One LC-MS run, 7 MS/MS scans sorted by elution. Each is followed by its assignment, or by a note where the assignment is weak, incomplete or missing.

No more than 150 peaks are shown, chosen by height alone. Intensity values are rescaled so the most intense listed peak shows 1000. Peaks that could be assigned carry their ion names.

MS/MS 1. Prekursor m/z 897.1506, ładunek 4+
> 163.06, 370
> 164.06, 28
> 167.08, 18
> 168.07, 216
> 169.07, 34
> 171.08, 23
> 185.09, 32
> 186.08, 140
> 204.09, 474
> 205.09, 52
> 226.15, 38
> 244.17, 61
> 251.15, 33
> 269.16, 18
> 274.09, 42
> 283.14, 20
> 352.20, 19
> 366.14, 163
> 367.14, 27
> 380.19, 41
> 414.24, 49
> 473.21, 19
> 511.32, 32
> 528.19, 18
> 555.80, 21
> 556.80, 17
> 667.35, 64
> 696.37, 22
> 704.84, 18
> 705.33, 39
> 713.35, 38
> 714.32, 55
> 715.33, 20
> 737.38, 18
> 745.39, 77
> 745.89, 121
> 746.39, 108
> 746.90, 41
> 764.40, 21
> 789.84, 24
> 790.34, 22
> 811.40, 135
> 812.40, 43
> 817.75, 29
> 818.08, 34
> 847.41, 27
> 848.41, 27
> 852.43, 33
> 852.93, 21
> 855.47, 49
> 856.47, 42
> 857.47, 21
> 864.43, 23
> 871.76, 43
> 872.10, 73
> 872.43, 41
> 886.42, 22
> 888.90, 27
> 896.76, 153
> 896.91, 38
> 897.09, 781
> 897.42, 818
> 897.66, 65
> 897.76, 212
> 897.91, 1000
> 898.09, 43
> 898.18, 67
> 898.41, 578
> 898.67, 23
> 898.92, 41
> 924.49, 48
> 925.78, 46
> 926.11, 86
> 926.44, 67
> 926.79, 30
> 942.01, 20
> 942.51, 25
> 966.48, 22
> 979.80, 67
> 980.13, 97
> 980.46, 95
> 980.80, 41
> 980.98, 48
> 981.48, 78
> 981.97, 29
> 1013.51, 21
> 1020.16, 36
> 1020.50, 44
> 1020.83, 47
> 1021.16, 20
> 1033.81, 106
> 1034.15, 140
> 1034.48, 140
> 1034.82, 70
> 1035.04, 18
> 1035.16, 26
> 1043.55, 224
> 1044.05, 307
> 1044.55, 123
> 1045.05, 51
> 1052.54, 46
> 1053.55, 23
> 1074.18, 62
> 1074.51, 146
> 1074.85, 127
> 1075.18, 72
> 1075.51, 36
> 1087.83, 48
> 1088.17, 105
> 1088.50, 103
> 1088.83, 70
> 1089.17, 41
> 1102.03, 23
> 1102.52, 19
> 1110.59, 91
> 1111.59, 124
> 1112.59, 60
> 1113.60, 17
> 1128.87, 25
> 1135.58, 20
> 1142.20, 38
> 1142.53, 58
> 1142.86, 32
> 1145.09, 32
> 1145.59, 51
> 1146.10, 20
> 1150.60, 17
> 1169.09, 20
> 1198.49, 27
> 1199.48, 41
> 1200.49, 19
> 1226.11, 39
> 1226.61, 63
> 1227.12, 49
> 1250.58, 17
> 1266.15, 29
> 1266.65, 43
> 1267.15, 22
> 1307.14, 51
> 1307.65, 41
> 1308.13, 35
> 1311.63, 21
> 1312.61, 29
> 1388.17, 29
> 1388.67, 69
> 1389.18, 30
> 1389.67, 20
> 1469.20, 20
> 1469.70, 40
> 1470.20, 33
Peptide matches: unidentified

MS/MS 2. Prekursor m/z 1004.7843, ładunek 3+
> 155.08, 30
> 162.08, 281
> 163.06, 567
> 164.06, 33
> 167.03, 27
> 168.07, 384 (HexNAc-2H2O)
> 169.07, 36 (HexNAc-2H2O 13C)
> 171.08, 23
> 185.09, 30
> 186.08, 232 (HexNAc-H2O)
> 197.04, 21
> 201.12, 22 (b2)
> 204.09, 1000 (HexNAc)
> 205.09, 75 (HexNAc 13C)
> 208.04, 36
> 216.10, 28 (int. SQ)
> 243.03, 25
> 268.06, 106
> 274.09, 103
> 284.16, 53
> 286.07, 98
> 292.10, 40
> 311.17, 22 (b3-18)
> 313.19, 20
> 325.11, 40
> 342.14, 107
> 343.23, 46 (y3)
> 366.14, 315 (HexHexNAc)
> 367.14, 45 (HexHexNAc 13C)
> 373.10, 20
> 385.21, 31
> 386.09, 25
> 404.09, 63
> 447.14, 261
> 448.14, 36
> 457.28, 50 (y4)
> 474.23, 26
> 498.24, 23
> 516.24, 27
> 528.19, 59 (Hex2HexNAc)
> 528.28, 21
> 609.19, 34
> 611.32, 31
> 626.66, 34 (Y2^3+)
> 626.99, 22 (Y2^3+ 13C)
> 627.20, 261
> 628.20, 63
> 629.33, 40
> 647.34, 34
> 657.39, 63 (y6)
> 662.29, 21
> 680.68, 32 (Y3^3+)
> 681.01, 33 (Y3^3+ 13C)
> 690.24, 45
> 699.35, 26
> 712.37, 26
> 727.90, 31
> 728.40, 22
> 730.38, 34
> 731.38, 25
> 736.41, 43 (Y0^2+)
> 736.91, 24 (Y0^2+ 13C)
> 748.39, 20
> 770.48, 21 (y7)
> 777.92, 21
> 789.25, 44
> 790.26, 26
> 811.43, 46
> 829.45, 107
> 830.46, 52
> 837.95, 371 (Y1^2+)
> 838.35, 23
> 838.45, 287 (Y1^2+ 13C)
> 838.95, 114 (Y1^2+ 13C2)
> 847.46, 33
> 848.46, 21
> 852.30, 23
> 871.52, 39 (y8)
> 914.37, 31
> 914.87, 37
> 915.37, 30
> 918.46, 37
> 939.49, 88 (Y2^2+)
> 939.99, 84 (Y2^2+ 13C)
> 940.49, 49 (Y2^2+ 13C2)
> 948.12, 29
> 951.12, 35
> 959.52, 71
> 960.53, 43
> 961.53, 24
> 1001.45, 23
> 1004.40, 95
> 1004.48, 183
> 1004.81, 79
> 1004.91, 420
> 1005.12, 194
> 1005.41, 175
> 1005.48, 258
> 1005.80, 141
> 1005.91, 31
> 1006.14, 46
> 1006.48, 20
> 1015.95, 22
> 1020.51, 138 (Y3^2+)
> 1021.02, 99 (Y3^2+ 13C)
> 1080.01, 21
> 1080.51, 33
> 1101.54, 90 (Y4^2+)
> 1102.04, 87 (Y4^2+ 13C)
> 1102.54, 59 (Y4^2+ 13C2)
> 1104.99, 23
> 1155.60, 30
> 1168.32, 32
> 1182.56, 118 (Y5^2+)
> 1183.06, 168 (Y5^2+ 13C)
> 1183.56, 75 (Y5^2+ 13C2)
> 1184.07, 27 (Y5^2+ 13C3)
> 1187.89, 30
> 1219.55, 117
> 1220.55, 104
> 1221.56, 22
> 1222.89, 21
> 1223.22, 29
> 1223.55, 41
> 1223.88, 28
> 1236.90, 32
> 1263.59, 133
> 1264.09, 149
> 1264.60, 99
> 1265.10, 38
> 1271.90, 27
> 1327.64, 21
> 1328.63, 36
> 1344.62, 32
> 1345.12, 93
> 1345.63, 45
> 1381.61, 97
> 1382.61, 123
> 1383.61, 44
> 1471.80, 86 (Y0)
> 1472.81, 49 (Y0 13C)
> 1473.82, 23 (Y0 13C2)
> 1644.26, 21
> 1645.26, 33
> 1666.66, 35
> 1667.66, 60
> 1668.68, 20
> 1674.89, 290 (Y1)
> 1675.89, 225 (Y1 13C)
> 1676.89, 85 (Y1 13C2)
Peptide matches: {"LSQGNTTLSINPVK carrying about 1541 Da of N-glycan of unsettled composition": "90%"}

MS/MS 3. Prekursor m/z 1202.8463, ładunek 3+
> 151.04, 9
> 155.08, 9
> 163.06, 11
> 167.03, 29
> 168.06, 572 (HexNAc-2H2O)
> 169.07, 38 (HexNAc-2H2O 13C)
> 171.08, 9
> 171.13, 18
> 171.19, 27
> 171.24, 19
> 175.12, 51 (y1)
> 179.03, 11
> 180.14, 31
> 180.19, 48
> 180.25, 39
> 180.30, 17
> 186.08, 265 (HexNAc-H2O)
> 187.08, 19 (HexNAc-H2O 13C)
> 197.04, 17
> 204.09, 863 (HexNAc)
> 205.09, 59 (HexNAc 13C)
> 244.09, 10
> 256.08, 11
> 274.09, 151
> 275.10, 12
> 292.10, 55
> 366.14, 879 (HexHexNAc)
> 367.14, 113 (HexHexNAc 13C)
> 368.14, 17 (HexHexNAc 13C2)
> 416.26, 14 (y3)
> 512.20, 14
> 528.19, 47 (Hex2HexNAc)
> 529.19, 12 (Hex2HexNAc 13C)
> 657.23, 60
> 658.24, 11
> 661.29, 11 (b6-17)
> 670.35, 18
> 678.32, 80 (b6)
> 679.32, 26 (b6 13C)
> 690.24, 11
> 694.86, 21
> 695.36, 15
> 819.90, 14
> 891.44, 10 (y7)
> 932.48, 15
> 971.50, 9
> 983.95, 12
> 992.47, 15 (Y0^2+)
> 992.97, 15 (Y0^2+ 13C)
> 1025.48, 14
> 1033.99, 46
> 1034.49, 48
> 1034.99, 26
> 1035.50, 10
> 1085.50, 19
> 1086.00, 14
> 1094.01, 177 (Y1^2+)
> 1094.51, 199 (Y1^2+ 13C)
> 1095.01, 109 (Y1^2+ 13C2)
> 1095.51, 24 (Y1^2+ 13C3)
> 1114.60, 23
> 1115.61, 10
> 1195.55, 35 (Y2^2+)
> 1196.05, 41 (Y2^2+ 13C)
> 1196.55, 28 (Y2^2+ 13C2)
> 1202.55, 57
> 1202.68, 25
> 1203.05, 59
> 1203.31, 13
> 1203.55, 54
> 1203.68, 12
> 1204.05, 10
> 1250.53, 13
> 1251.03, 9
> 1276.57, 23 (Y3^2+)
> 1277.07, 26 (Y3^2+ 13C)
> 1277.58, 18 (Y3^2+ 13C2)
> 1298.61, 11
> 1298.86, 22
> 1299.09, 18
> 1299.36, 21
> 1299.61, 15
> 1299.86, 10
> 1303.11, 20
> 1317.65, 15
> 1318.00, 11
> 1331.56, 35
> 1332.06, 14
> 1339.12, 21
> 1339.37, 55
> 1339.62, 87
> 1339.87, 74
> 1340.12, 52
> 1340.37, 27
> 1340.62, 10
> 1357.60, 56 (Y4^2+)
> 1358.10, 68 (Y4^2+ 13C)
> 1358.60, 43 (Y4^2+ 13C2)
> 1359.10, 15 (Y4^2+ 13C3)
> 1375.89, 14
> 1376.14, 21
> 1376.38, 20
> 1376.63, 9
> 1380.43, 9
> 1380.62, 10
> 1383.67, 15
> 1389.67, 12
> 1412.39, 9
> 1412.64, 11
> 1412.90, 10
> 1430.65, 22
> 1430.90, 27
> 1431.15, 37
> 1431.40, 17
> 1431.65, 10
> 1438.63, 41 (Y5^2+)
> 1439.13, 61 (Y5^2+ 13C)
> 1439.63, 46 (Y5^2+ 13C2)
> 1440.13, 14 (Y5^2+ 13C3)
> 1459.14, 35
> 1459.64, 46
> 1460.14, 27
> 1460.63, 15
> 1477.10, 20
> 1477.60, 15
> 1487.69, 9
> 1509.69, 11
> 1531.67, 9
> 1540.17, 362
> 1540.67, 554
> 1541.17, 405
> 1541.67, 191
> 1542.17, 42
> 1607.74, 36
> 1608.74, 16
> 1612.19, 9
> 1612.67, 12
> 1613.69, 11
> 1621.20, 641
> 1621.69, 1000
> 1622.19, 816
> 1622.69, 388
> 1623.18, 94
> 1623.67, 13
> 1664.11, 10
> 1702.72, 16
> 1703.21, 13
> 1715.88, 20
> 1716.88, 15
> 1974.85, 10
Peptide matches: {"RGTFTDC(cam)ALANMTEQIR plus an N-glycan near 1623 Da; its composition is open": "90%"}

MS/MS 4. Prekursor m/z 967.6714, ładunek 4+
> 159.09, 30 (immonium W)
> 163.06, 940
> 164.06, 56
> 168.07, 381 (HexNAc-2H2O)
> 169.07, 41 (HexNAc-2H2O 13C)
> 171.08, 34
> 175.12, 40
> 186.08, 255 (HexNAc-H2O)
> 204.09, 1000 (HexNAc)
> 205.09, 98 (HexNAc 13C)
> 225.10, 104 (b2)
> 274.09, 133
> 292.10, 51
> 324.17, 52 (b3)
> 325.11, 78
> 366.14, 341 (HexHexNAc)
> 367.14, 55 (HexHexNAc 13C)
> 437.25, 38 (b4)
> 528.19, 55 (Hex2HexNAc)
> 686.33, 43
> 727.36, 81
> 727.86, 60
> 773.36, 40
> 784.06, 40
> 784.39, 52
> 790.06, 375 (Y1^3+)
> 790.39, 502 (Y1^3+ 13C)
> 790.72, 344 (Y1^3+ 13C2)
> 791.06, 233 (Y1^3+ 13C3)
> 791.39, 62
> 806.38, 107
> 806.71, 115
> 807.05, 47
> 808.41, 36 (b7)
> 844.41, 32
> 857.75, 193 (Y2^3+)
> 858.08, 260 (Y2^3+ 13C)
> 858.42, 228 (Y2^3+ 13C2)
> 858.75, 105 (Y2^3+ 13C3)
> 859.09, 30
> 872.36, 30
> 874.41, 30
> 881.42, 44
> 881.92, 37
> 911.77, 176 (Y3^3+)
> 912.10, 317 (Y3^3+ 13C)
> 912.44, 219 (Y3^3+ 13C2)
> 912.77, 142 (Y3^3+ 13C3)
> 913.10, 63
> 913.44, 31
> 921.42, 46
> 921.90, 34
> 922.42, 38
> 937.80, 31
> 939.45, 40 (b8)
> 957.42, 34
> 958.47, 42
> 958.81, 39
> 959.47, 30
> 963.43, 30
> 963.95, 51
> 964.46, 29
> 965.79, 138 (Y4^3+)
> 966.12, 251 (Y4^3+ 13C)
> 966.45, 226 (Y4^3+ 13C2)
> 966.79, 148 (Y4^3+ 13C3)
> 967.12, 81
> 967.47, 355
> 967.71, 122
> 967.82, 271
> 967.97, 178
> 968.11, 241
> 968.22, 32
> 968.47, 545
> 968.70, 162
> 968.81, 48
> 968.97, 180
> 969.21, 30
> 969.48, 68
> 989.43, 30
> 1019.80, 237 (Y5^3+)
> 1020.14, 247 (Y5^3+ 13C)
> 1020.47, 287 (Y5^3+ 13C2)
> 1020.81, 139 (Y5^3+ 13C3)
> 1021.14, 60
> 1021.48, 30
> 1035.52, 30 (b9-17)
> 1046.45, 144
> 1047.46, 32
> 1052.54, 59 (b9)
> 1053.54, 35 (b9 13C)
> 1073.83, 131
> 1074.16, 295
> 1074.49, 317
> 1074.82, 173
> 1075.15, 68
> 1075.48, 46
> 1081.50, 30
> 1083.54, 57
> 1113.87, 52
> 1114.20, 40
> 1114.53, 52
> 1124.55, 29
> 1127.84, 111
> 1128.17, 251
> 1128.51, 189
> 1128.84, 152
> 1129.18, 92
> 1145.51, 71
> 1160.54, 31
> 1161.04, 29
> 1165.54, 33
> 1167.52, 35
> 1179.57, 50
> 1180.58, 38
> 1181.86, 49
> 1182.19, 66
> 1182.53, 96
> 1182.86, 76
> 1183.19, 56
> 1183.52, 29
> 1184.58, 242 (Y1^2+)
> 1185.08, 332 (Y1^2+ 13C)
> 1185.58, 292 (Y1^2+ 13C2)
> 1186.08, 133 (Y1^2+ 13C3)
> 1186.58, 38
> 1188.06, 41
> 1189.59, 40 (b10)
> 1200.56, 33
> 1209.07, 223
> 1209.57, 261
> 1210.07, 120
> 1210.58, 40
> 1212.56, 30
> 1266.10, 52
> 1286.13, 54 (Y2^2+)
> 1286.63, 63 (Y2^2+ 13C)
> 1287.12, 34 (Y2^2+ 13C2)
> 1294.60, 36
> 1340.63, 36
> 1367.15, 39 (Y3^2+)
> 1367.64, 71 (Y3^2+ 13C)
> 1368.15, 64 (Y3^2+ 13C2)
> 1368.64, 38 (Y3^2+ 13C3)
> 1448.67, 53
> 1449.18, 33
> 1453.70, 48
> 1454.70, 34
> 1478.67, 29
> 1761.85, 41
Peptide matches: {"HSVLWNAMIHPLC(cam)NMTLK carrying about 1703 Da of N-glycan of unsettled composition": "90%"}

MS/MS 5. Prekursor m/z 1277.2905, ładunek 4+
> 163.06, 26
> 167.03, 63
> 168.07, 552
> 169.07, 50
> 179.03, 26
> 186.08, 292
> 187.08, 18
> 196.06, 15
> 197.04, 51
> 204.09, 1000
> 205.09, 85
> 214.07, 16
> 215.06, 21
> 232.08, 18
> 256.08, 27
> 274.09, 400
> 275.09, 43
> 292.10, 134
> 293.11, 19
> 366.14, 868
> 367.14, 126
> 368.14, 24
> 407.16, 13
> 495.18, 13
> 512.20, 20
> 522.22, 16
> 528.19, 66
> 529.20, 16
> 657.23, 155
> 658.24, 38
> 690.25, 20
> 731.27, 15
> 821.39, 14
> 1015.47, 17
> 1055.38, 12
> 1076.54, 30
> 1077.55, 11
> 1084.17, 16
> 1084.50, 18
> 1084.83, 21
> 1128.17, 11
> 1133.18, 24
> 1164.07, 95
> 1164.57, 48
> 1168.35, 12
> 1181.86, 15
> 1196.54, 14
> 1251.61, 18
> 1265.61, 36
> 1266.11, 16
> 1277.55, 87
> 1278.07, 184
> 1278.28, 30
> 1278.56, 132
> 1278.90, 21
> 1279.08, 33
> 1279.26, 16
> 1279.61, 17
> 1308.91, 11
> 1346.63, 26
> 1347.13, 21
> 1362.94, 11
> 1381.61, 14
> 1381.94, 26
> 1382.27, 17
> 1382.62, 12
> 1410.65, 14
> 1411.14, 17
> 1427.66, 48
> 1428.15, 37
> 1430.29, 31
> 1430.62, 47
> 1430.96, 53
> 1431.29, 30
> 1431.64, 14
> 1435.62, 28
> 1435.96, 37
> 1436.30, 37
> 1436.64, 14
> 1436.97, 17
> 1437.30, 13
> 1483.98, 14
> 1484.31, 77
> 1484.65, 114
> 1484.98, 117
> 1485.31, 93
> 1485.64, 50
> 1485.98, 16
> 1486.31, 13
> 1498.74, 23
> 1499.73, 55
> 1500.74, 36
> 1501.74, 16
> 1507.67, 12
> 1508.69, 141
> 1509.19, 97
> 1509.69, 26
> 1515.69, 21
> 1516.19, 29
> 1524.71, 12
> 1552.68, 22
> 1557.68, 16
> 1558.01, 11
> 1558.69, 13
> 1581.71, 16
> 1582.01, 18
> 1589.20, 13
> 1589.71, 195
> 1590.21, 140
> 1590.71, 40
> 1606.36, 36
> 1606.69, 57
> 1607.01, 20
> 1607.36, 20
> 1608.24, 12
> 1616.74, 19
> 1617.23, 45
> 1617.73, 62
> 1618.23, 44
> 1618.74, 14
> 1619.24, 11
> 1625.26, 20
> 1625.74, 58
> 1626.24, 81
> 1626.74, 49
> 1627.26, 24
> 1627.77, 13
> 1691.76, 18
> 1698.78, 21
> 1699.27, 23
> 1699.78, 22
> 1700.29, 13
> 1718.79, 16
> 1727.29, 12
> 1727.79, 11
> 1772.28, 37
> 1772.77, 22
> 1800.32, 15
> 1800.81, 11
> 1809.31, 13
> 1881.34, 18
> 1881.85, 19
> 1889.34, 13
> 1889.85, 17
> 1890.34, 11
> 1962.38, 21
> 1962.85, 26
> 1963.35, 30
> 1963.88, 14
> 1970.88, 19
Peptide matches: unassigned

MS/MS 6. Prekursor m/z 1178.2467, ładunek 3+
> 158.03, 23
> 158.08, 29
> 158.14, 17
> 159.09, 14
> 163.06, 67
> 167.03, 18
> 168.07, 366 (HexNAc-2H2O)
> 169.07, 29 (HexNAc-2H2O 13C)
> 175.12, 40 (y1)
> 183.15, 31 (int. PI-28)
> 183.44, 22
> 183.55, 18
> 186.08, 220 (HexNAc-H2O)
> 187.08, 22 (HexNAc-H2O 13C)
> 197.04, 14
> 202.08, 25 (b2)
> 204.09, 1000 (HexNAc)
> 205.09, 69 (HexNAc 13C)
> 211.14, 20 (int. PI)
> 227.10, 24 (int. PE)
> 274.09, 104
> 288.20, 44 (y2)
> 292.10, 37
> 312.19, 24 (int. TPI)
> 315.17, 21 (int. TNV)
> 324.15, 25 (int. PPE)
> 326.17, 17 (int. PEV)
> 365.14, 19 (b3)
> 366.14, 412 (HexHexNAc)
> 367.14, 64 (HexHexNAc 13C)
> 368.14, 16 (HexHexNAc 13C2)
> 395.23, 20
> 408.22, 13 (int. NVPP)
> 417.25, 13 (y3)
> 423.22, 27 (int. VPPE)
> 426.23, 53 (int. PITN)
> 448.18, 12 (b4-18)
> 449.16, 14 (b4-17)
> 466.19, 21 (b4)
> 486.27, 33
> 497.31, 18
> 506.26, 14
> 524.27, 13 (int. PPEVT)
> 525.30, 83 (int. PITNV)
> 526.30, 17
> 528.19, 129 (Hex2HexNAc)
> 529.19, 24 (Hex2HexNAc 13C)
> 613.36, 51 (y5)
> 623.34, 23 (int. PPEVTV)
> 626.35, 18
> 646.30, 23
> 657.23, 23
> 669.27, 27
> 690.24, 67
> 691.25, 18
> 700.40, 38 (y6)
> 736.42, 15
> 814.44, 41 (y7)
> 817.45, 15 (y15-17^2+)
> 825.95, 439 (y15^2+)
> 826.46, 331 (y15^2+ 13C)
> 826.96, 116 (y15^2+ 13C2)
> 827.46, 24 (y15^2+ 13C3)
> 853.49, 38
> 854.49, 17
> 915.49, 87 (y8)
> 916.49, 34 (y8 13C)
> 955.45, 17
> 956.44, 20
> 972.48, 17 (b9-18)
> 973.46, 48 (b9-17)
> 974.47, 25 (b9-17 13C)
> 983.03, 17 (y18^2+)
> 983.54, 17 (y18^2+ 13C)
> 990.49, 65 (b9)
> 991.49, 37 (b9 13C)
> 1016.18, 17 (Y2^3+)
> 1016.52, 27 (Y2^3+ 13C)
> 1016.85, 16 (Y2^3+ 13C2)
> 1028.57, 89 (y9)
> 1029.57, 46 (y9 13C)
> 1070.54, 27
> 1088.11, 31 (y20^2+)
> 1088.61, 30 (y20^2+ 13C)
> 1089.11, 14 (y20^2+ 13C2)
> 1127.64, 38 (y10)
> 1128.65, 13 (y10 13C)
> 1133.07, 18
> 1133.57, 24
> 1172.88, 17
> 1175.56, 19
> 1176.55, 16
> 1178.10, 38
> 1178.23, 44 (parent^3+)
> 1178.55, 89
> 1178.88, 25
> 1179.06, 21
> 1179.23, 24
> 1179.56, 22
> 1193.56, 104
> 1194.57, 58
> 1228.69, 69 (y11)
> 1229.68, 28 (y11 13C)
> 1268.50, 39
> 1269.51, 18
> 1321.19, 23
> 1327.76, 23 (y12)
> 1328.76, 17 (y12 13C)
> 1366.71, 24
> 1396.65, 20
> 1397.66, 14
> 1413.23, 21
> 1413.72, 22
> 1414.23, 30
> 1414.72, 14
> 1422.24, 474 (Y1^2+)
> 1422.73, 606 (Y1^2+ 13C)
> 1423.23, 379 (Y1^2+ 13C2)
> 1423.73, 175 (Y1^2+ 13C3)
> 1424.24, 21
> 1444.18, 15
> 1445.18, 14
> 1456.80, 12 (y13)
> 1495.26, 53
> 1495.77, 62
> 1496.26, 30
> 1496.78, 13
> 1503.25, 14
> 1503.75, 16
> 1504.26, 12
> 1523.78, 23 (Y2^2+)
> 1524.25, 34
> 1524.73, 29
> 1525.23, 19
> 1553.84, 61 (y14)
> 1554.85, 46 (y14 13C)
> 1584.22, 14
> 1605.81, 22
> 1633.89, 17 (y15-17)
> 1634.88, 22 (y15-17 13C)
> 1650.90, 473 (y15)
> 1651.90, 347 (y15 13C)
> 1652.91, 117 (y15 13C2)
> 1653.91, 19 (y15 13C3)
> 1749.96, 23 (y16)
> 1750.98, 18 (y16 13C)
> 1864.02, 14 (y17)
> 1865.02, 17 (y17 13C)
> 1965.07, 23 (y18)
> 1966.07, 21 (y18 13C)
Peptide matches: {"SNYTPITNVPPEVTVLTNSPVELR carrying about 892 Da of N-glycan of unsettled composition": "90%"}

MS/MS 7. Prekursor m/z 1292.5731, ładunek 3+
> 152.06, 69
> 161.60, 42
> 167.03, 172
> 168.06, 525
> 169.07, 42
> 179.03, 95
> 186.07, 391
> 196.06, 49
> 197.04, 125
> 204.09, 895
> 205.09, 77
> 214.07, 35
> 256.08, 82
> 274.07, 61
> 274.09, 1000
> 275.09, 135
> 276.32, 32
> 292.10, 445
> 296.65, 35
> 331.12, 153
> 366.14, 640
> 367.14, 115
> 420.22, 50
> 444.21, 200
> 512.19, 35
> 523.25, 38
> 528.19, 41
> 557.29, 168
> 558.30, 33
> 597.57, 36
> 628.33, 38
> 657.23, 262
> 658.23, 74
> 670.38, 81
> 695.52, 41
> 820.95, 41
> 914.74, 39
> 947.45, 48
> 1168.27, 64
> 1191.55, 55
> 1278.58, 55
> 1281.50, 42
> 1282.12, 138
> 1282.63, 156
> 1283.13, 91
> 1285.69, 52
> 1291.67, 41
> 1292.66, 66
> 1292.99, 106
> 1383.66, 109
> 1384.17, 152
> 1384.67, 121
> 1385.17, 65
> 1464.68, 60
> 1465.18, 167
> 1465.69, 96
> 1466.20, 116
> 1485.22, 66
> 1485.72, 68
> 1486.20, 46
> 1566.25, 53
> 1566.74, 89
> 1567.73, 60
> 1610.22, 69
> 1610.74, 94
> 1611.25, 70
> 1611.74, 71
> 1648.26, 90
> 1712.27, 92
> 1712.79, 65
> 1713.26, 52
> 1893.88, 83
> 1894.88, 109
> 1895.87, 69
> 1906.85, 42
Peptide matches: not identified

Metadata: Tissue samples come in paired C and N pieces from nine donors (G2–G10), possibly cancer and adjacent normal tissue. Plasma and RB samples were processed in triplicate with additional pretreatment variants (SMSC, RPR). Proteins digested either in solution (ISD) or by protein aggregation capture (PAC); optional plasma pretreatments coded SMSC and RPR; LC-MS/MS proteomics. Protein cleavage by trypsin. Ion dissociation was performed by HCD.